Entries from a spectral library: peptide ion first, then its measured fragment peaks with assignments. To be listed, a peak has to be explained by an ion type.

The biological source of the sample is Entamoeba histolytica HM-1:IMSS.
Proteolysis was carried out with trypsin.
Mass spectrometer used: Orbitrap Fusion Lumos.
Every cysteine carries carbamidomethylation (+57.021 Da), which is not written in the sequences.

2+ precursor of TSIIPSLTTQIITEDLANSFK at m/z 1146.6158
[284.160,100] b3-H2O+
[1877.986,75] y17+
[302.171,56] b3+
[1137.576,35] y10+
[1024.492,29] y9+
[1580.813,22] y14+
[1250.662,21] y11+
[1479.769,19] y13+
[381.213,14] y3+
[189.087,13] b2+
[399.224,13] internal PSLT
[1378.714,13] y12+
[939.495,13] y17++
[628.329,13] internal PSLTTQ
[794.405,12] y7+
[679.377,11] y6+
[298.176,11] internal IPS
[1860.964,11] y17-NH3+
[387.260,10] a4+
[415.256,9] b4+
[495.257,9] y4+
[280.166,9] internal IPS-H2O
[923.446,9] y8+
[566.293,8] y5+
[1780.938,7] y16+
[185.092,6] internal PS
[996.537,5] y18++ isotope
[1859.967,5] y17-H2O+
[1693.891,5] y15+
[500.272,4] internal PSLTT
[1362.696,4] y12-NH3+ isotope
[1361.693,4] y12-NH3+
[581.330,3] b6-H2O+
[996.033,3] y18++
[294.182,3] y2+
[167.082,3] internal PS-H2O
[171.076,3] b2-H2O+
[161.092,3] a2+
[930.491,3] y17-H2O++
[201.124,3] internal SI
[599.339,3] b6+
[444.247,3] internal LTTQ
[1120.557,2] y10-NH3+
[274.177,2] a3+
[694.413,2] b7-H2O+
P(correct): 99%